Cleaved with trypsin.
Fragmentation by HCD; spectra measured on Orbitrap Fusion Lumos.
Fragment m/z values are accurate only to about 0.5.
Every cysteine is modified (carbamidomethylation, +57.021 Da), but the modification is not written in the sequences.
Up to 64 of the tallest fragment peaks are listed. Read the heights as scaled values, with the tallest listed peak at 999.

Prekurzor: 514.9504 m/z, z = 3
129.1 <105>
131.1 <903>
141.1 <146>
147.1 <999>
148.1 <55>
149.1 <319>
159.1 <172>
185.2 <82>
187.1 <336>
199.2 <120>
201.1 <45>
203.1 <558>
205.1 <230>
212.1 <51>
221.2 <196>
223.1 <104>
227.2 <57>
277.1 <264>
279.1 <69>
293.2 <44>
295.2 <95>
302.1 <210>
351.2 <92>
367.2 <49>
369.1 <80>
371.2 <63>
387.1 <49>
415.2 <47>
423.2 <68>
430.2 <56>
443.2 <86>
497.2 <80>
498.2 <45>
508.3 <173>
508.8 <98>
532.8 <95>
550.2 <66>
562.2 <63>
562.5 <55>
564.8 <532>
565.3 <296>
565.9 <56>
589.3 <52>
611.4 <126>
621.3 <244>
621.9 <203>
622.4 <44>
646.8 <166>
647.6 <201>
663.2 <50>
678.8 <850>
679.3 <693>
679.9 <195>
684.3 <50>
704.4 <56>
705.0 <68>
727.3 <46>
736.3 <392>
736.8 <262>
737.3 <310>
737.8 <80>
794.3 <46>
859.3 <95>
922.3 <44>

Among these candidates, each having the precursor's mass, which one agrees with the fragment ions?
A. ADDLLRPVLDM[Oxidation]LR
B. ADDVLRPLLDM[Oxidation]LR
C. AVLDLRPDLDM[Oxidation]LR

Answer: A (ADDLLRPVLDM[Oxidation]LR). Count of matched b and y ions: 14 for A, 8 for B and 4 for C.

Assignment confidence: 99%
Fragment assignments:
| m/z | ion |
|---|---|
| 678.8 | y11++ |
| 564.8 | y9++ |
| 736.3 | y12++ |
| 187.1 | b2 |
| 621.3 | y10++ |
| 302.1 | b3 |
| 508.3 | y8++ |
| 159.1 | a2 |
| 859.3 | y7 |
| 497.2 | b9++ |
| 550.2 | y4 |
| 430.2 | y7++ |
| 663.2 | y5 |
| 684.3 | b6 |
| 415.2 | b4 |